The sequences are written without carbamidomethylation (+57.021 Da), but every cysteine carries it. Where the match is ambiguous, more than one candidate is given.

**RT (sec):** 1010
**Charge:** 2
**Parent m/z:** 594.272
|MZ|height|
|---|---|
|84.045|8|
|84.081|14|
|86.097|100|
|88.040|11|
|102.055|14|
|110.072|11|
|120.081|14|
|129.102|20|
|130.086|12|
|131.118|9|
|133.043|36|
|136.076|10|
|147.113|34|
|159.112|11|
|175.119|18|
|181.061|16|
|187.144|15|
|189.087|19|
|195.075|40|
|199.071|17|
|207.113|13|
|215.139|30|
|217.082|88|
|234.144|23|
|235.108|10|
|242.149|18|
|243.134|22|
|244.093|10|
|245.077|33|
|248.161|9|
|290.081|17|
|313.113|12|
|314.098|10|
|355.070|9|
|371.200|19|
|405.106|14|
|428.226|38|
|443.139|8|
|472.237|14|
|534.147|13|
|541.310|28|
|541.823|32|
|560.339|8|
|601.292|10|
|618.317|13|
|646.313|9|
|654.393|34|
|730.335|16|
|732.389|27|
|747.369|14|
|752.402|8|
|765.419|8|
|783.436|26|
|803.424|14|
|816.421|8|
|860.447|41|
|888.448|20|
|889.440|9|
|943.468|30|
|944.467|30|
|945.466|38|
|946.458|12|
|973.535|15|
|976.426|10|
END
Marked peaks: immonium L/I 86.097 | a_2 217.082 | y_4 428.226 | immonium C(cam) 133.043 | y_1 147.113 | y_6 654.393 | b_2 245.077 | internal EL-CO 215.139 | y_8 M+1 944.467 | y_8 943.468 | y_5 541.310 | y_7 783.436 | y_2 234.144 | internal EL 243.134 | y_1-H2O 129.102 | y_3 371.200 | internal EC 290.081 | immonium K-NH3 84.081 | y_8++ 472.237 | immonium E 102.055 | b_3 405.106 | b_4 534.147 | y_1-NH3 130.086 | immonium H 110.072 | a_1 88.040 | y_7-H2O 765.419 | immonium E-H2O 84.045
Proposed peptide: DECELLGHSK (near certain)
Monoisotopic mass: 1186.5288 Da
Intensity explained: 56%
Backbone bonds with an ion: 8 of 9
Species: Homo sapiens
Measured neutral mass: 1186.529 Da
Order not fixed by the main ion series: D1-E2

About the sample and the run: Organism(s): Homo sapiens. Sample conditions: run type: fraction series; strain: Hep3B; material: cells; health: hepatocellular carcinoma; method: Q Exactive, data-dependent LC-MS/MS; fraction: fraction 17. Fragmentation technique: HCD.